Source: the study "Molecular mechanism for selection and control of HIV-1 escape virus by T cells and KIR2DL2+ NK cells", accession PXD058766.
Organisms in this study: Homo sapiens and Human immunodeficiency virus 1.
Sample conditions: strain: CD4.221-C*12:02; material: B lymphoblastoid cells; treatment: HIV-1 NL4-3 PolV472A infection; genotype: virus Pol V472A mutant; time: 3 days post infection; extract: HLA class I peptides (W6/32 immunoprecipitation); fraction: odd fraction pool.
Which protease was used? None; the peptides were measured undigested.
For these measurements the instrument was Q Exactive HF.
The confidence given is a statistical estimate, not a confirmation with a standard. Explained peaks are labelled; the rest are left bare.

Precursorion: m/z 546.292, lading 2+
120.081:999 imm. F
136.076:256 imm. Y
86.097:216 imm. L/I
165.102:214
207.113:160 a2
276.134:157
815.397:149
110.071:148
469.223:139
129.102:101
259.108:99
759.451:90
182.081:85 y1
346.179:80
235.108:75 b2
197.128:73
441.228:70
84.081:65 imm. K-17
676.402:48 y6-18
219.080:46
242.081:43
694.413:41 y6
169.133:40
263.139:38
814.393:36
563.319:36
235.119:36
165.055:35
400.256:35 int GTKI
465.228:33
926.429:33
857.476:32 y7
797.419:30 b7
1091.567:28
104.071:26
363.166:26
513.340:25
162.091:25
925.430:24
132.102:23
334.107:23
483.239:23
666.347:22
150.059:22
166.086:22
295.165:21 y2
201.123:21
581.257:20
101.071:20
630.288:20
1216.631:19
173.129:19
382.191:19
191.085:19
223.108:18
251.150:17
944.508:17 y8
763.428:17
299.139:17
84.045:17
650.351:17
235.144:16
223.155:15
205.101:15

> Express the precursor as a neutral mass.
(m/z − 1.00728) × 2 = 1090.569 Da.

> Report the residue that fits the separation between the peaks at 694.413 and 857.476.
The gap amounts to 163.063; the matching residue is tyrosine (Y) at residue mass 163.063.

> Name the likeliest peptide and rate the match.
FSYGTKILY
Estimated confidence: 0.99
Likely co-fragmented peptide: FQSMLHPVM (2+, m/z 545.27): y1 150.059, b2 276.134, y3 346.179, b3 363.166, y4 483.239, y7 814.393